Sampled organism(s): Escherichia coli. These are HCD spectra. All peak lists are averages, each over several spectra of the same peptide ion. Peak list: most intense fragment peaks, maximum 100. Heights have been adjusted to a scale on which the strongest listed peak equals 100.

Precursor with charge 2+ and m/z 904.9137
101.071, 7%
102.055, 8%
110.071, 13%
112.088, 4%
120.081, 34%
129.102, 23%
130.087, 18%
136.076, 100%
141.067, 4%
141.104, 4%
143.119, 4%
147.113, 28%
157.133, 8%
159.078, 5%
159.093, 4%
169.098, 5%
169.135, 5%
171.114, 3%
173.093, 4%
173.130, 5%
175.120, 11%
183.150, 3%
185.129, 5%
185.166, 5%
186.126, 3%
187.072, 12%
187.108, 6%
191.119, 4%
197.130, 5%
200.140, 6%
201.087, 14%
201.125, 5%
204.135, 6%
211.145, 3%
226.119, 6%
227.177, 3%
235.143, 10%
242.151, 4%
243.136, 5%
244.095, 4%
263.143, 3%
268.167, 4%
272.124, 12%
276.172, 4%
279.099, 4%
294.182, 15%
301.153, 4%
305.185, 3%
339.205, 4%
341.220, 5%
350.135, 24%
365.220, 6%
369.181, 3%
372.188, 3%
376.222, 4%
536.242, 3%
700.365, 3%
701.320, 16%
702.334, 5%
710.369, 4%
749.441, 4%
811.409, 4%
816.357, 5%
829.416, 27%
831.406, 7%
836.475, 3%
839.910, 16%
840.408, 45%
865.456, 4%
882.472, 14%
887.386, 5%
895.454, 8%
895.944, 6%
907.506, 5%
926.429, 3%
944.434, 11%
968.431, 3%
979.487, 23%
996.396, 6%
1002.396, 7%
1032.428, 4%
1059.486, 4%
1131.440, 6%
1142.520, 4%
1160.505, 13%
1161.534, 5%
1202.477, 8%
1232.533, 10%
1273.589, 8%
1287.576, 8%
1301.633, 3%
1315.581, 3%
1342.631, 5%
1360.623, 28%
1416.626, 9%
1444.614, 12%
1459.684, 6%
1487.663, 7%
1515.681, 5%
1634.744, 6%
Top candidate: ADYVSITDDEALEAFK + a sodium ion in place of a proton (+21.982 Da) (site open) - secure, 99%
Peak assignments: 102.06 is imm. E; 120.08 is imm. F; 129.10 is y1-H2O; 130.09 is y1-NH3; 136.08 is imm. Y; 147.11 is y1; 157.13 is int. AL-CO; 159.08 is a2; 169.10 is int. VS-H2O; 173.09 is int. EA-CO; 173.13 is int. SI-CO; 185.13 is int. AL; 187.07 is b2; 187.11 is int. VS; 201.09 is int. EA; 201.13 is int. SI; 235.14 is int. YV-CO; 243.14 is int. LE; 263.14 is int. YV; 276.17 is y2-H2O; 279.10 is int. DY; 294.18 is y2; 350.14 is b3; 365.22 is y3; 536.24 is b5; 926.43 is y8-H2O; 944.43 is y8; 1002.40 is b9; 1059.49 is y9; 1131.44 is b10; 1142.52 is y10-H2O; 1160.51 is y10; 1202.48 is b11; 1273.59 is y11; 1287.58 is a12; 1315.58 is b12; 1342.63 is y12-H2O; 1360.62 is y12; 1416.63 is a13; 1444.61 is b13; 1459.68 is y13; 1487.66 is a14; 1515.68 is b14